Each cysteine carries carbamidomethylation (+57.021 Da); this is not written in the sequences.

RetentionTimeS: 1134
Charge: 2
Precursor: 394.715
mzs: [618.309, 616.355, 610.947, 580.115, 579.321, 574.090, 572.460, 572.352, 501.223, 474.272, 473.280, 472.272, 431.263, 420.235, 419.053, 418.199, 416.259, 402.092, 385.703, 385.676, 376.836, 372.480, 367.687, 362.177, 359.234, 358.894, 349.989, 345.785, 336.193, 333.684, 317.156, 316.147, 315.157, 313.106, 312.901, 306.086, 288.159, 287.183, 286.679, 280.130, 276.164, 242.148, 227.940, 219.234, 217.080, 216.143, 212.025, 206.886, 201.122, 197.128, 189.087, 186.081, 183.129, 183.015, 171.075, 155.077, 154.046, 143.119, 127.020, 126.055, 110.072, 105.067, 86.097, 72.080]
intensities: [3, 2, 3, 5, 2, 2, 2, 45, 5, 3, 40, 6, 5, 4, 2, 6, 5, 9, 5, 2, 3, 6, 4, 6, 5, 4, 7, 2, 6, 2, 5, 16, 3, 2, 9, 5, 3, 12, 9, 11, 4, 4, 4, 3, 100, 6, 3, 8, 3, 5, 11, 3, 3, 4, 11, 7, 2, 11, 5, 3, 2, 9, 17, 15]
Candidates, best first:
1. SEVGGALR [almost certain]
Molecular formula: C32H57N11O12; Calculated monoisotopic mass: 787.4188 Da; Bonds covered: 5 of 7; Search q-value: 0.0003; Protein match: UPF0212 protein HFX_1622 (HFX_1622, I3R518); Protein positions: 94-101
Interpreted peaks:
* 359.23 = y3
* 416.26 = y4
* 473.28 = y5
* 572.35 = y6
* 286.68 = y6 2+
* 217.08 = b2
* 316.15 = b3
* 501.22 = b6
* 189.09 = a2
* 288.16 = a3
* 385.70 = precursor-H2O 2+
* 242.15 = GAL internal
* 72.08 = V immonium
* 86.10 = L/I immonium

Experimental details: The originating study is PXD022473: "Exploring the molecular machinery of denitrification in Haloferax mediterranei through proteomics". Sample from Haloferax mediterranei ATCC 33500. The sample: strain: R-4 (ATCC 33500); material: membrane fraction (detergent micelles); genotype: wild type; treatment: anaerobic with 50 mM nitrate (denitrifying); time: 6 days anaerobic incubation; medium: 20% salt water with 0.5% yeast extract; extract: Triton X-100 solubilised membrane proteins; method: reversed-phase peptide LC, positive ESI QTOF, Auto MS/MS. The peptides result from digestion with trypsin. Peptide fragmentation: CID.